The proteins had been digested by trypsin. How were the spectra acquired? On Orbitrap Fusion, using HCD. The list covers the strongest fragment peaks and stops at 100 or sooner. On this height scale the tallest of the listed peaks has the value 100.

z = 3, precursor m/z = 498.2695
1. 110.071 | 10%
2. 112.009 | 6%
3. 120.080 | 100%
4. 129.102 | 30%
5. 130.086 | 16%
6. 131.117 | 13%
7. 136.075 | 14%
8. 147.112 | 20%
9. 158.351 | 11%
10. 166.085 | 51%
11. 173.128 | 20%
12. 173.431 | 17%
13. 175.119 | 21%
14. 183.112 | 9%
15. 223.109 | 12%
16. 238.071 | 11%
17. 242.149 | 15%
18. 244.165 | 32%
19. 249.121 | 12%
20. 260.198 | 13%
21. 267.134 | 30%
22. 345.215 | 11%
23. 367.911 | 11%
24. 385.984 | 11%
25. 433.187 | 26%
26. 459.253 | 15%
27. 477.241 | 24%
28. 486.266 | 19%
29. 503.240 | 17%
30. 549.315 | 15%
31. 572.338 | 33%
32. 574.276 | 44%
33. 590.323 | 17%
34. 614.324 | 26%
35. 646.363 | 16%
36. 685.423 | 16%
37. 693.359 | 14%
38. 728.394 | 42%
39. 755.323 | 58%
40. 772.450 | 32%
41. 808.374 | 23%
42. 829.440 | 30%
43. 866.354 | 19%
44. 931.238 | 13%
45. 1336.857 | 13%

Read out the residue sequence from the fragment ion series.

The precursor ion (m/z 498.2695, charge 3+) has a neutral mass of 1491.787 Da.

Reading the y ions from the C-terminus, with water plus a proton (19.018) as the start:
y1 147.112: +128.094 = K
y2 244.165: +97.053 = P
y3 345.215: +101.050 = T
y4 459.253: +114.038 = N
y5 572.338: +113.085 = L/I
y6 685.423: +113.085 = L/I
y7 772.450: +87.027 = S
Beyond the last y ion, up to the whole peptide (MH+): 720.34 = residues left unassigned

Take a proton (1.007) as the start and read the b series from the N-terminus:
b ion 503.240: +502.233 = residues left unassigned
b ion 574.276: +71.036 = A
b ion 808.374: +234.098 = a gap, perhaps A + Y, or F + S, or H + P

Across the two ladders, b 574.276 to the complement of y 772.450: 147.08 = F

From these steps alone: <gap 502.233>AFSLLNTPK. L is written for L/I.

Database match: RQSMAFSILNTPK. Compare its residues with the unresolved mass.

502.233: RQSM, 502.232 by calculation
Its calculated mass is 1491.787 Da, and the precursor gives 1491.787.

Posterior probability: 0.99
Fragment ions: imm F 120.080, y1-H2O 129.102, y1-NH3 130.086, y1 147.112, y2 244.165, y3 345.215, y4 459.253, b4 503.240, y5 572.338, b5 574.276, y6 685.423, y7 772.450, b7 808.374